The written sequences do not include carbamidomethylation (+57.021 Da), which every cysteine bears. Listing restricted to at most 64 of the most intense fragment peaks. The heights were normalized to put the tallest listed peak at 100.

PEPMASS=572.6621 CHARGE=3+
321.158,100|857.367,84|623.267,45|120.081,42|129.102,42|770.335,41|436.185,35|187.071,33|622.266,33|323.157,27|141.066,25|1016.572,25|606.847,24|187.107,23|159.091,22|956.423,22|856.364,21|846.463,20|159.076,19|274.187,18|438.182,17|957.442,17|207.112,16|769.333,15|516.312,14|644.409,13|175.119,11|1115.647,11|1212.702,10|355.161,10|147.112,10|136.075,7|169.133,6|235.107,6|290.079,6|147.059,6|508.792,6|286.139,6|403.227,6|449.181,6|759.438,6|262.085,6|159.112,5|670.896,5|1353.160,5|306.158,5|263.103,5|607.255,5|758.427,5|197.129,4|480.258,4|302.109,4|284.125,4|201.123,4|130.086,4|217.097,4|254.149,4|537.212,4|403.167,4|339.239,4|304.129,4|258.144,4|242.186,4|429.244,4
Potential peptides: {"FDIKPVGLSDKLEVR": "99%"}
Mods: none; Theoretical neutral mass: 1714.9618 Da; Cleavages seen: 12 of 14; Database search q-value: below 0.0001; From protein: Integrin beta (MEDL_31257, A0A8S3S6M3); Protein's organism: Mytilus edulis; Order not shown by the fragments: F1-D2, G7-L8
Annotated peaks:
120.08  imm F
175.12  y1
235.11  a2
254.15  internal PVG
258.14  internal GLS
263.10  b2
274.19  y2
339.24  internal IKP
403.23  y3
508.79  y9++
516.31  y4
606.85  y11++
644.41  y5
670.90  y12++
759.44  y6
846.46  y7
1016.57  y9
1115.65  y10
1212.70  y11

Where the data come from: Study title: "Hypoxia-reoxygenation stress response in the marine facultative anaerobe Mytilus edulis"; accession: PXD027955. Derived from Mytilus edulis. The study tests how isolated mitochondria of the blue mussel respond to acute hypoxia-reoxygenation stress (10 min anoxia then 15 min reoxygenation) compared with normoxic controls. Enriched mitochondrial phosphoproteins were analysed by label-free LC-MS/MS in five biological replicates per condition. Experimental condition: material: digestive gland mitochondria; extract: phosphoprotein enrichment; treatment: hypoxia-reoxygenation (10 min anoxia, 15 min reoxygenation). Cleavage enzyme: trypsin. Which instrument? Q Exactive.